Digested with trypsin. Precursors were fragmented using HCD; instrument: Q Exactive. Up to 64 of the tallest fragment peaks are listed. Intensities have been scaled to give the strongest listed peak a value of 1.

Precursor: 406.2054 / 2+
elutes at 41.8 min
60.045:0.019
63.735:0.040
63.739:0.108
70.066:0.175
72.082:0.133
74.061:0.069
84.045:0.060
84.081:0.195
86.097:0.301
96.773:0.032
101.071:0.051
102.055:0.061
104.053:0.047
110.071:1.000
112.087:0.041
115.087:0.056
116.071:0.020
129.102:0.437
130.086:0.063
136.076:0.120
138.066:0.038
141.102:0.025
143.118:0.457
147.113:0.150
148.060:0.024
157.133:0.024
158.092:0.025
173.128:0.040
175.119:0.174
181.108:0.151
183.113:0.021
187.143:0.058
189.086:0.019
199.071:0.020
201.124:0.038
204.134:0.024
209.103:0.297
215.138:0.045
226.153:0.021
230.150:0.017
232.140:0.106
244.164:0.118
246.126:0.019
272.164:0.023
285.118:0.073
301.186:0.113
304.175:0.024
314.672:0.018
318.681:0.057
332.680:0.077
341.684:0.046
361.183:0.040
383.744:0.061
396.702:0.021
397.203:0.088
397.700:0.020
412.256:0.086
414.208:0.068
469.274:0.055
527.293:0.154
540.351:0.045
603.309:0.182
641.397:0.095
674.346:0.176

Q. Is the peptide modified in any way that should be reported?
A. None to report.

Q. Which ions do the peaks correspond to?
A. 175.119 = y1 | 232.140 = y2 | 361.183 = y3 | 603.309 = y5 | 674.346 = y6 | 209.103 = b2 | 158.092 = y1-17 | 304.175 = b3-18 | 181.108 = a2 | 397.203 = p-18(2+) | 84.045 = Imm-E-18 | 86.097 = Imm-L/I | 102.055 = Imm-E | 110.071 = Imm-H | 112.087 = Imm-R-17

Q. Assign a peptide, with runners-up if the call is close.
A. {"HALEEGR": 0.99}

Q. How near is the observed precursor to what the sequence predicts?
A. The computed m/z is 406.2065; the error is therefore -2.7 ppm.